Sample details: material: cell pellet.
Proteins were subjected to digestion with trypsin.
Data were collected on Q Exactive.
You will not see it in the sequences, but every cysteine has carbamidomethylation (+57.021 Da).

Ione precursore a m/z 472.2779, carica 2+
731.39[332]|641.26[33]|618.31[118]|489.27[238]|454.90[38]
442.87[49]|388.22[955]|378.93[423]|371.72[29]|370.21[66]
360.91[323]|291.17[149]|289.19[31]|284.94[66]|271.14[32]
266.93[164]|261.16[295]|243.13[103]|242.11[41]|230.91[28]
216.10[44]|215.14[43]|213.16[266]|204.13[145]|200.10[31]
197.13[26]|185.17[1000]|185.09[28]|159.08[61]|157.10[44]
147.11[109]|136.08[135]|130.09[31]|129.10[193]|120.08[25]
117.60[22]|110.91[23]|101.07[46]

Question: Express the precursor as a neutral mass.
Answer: 942.541 Da, calculated as (m/z − 1.00728) × 2.

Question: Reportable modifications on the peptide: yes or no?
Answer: No, none to report.

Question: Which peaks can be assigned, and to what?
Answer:
147.11	y1 +K
204.13	y2 +G
291.17	y3 +S
388.22	y4 +P
489.27	y5 +T
618.31	y6 +E
731.39	y7 +I
213.16	b2 +LV
129.10	y1-H2O
130.09	y1-NH3
370.21	y4-H2O
185.17	a2
157.10	int. PS-CO
185.09	int. PS
215.14	int. IE-CO
242.11	int. PSG
243.13	int. IE

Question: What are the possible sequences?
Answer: LVIETPSGK (confidence 0.99)

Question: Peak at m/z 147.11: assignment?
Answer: At m/z 147.11: y1, corresponding to the last residue (K), charge 1+.

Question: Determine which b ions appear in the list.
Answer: b2.

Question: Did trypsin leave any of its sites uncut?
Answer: None were missed.